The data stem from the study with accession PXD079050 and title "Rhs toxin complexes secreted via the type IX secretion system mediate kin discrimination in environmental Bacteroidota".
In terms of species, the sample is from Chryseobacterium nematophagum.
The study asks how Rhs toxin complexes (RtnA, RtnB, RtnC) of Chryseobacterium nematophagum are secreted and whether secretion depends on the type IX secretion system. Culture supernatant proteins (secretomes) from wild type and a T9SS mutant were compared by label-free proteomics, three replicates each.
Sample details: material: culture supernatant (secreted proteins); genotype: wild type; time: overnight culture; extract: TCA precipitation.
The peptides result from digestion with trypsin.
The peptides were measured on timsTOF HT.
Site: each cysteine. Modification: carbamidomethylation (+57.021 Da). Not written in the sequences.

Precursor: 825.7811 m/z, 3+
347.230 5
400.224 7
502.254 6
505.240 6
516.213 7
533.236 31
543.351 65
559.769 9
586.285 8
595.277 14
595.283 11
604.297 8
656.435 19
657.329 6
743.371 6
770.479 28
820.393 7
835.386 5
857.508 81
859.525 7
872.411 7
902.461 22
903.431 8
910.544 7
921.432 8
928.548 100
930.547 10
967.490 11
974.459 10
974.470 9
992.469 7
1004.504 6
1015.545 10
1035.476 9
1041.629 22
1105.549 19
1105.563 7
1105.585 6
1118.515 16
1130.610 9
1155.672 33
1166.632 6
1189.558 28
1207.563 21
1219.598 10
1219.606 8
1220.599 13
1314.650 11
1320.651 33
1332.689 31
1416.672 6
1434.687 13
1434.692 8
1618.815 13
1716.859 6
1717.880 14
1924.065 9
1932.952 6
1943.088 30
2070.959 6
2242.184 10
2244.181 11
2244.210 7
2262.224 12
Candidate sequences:
  TNPGYPIEYTAINIASNLPVTVK (very strong)
Calculated monoisotopic mass: 2474.3057 Da
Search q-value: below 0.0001
Protein's organism: Chryseobacterium nematophagum
Precursor neutral mass: 2474.321 Da
What each peak is: y3 at 347.230, a5 at 505.240, b5-NH3 at 516.213, b5 at 533.236, y5 at 543.351, int PIEYT at 604.297, y6 at 656.435, int PGYPIE at 657.329, b7 at 743.371, y7 at 770.479, y8 at 857.508, b8 at 872.411, y9-H2O at 910.544, y9 at 928.548, b9 at 1035.476, y10 at 1041.629, b10-H2O at 1118.515, y21(2+) at 1130.610, y11 at 1155.672, b11-H2O at 1189.558, b11 at 1207.563, b12 at 1320.651, b13-H2O at 1416.672, b13 at 1434.692, b15 at 1618.815, y18 at 1943.088